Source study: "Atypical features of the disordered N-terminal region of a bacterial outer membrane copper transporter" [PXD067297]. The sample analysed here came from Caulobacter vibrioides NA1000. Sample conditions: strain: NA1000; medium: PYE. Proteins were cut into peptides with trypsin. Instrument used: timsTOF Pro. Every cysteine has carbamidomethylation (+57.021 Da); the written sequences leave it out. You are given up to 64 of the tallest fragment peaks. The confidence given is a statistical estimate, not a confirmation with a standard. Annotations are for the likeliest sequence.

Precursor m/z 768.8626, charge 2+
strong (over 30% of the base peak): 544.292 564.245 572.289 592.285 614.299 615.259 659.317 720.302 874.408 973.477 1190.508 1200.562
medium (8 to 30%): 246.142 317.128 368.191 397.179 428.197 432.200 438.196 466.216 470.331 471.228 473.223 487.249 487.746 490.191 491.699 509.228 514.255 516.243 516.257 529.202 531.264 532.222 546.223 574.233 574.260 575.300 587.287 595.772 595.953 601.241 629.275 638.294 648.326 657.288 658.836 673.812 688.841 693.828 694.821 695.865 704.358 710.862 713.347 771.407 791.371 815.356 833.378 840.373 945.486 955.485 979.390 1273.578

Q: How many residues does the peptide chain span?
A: 15 residues long.

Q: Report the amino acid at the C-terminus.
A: That is asparagine (N).

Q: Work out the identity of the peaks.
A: 246.142 (y2 +LN), 564.245 (y5 +GCT), 791.371 (y7 +QV), 473.223 (b5), 572.289 (b6 +V), 659.317 (b7 +S), 874.408 (b9 +SQ), 973.477 (b10 +V), 490.191 (y4-NH3), 544.292 (a6), 945.486 (a10), 317.128 (int VGC)

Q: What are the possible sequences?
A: AGALCVSSQVGCTLN (prob. 99%)

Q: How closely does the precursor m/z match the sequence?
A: theoretical_mz=768.8609; error=+2.2 ppm.

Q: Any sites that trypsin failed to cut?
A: No.

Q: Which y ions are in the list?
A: y2, y5 and y7.

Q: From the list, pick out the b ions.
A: b5, b6, b7, b9 and b10.